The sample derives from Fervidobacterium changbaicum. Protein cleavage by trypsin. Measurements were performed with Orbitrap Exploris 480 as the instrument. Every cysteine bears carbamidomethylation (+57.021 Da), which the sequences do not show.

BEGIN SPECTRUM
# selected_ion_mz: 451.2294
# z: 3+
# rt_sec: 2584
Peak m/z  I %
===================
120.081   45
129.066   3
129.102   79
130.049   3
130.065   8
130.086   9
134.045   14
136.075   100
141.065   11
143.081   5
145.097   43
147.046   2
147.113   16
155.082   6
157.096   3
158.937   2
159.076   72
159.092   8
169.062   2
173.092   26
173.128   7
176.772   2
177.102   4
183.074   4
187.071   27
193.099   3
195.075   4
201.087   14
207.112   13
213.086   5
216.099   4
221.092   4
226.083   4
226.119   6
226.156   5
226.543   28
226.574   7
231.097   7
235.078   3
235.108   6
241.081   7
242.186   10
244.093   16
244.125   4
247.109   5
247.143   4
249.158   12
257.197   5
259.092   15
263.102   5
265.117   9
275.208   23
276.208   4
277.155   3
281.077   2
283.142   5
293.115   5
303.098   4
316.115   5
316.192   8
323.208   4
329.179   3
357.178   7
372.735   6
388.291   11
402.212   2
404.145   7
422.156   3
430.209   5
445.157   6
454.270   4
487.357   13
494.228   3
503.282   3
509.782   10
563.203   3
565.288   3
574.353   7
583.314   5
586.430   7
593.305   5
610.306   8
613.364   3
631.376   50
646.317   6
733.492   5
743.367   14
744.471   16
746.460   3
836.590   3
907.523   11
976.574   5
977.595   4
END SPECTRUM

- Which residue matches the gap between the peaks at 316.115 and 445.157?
  The difference is 129.042, which corresponds to glutamate (E), residue mass 129.043.

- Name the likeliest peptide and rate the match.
  DAEEYLGGEIKK
Confidence: 99%
Alternative assignments: nothing close

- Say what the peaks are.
    129.102 y1-H2O
  130.086 y1-NH3
  136.075 imm Y
  147.113 y1
  159.076 a2
  169.062 b2-H2O
  187.071 b2
  226.083 internal GGE-H2O
  244.093 internal GGE
  257.197 y2-H2O
  275.208 y2
  316.115 b3
  316.192 y6++
  357.178 internal LGGE
  372.735 y7++
  388.291 y3
  404.145 internal EEY-H2O
  422.156 internal EEY
  445.157 b4
  454.270 y8++
  509.782 y9-H2O++
  574.353 y5
  583.314 y10++
  610.306 y11-NH3++
  613.364 y6-H2O
  631.376 y6
  744.471 y7
  907.523 y8

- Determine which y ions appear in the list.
  y1, y2, y3, y5, y6, y7, y8 and y10.